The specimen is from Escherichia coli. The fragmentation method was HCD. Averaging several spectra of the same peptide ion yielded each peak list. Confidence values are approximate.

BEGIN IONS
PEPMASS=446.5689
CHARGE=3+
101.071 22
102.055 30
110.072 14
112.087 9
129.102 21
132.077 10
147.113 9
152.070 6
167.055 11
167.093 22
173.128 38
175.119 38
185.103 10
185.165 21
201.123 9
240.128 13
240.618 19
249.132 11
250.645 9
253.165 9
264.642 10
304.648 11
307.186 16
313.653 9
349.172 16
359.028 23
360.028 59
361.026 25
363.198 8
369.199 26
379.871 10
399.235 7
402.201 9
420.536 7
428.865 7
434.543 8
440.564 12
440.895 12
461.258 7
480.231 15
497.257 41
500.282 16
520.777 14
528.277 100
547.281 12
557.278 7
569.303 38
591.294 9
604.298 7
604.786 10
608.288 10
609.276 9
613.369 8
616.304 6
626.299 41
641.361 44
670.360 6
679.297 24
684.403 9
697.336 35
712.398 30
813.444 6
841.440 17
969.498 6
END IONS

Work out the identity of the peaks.
  175.119 y1
  369.199 y2
  185.103 y2++
  497.257 y3
  249.132 y3++
  626.299 y4
  313.653 y4++
  697.336 y5
  349.172 y5++
  399.235 b3
  528.277 b4
  264.642 b4++
  641.361 b5
  712.398 b6
  841.440 b7
  969.498 b8
  480.231 y3-NH3
  240.618 y3-NH3++
  608.288 y4-H2O
  609.276 y4-NH3
  304.648 y4-H2O++
  604.298 y9-NH3++
  253.165 b2-NH3
  500.282 a4
  613.369 a5
  684.403 a6
  813.444 a7
  440.564 parent-H2O+++
  440.895 parent-NH3+++
  101.071 Q immonium
  102.055 E immonium
  110.072 H immonium
  112.087 R-NH3 immonium

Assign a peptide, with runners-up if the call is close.
1. LREEIAEQH(cam)R (confidence 99%)

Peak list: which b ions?
b3, b4, b5, b6, b7 and b8.

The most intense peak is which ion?
The ion at m/z 528.277 is b4, corresponding to the first 4 residues (LREE), charge 1+.